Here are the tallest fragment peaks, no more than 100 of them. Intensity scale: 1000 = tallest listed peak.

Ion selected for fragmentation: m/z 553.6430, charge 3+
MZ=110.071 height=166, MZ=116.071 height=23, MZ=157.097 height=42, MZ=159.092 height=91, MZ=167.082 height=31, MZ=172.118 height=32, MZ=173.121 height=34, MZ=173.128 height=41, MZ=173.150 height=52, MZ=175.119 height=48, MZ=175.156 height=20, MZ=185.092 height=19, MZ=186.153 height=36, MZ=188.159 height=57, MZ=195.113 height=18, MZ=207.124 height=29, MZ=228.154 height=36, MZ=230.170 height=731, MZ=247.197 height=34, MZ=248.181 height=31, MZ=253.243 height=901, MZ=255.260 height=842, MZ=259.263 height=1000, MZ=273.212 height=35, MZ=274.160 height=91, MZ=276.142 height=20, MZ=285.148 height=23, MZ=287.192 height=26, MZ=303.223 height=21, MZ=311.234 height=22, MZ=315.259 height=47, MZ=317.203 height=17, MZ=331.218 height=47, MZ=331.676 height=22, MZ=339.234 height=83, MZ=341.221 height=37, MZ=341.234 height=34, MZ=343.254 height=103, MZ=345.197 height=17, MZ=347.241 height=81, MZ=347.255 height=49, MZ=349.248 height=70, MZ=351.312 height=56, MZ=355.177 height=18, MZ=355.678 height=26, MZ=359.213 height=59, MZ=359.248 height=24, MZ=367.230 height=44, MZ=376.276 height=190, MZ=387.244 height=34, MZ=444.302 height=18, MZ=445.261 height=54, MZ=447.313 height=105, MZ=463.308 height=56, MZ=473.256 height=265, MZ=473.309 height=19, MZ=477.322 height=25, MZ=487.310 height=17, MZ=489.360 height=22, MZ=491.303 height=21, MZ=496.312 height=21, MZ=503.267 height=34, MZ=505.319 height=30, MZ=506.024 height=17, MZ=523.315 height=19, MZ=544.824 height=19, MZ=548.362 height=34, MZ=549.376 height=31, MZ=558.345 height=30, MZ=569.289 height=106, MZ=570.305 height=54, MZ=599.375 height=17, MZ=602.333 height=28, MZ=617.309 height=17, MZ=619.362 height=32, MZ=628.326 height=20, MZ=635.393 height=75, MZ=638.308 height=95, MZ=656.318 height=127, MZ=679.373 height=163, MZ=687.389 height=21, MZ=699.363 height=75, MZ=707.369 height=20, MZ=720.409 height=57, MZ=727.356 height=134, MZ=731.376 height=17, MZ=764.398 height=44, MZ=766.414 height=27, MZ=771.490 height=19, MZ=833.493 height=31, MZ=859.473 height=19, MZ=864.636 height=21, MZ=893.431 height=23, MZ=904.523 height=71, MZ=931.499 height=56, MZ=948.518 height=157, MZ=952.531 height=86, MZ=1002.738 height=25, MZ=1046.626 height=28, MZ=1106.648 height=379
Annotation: {"y1": 376.276, "y2": 447.313, "y3": 548.362, "y4": 635.393, "b1": 367.230, "b3": 569.289, "b3++": 285.148, "b4": 656.318, "b5": 727.356, "y1-NH3": 359.248, "b3-H2O++": 276.142, "b4-H2O": 638.308, "b5-H2O++": 355.177, "b7-H2O": 893.431, "a1": 339.234, "a4": 628.326, "a5": 699.363, "imm H": 110.071, "intact tag": 230.170}
Leading candidate: (+229.16)-HSDSAPSLSTAK(+229.16)
Estimated confidence: 90%
Alternative assignments: none
Modified residues: a TMT 6/10/11-plex tag on the N-terminus and a TMT 6/10/11-plex tag on K12 | Calculated monoisotopic mass: 1657.9041 Da | Intensity explained: 25% | From protein: IST1-like protein (KIW84_012604, A0A9D5GWV3)

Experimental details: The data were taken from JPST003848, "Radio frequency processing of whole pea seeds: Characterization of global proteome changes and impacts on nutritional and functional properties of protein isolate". Sampled organism(s): Lathyrus oleraceus subsp. oleraceus. Proteins were subjected to digestion with trypsin. The peptides were measured on Q Exactive.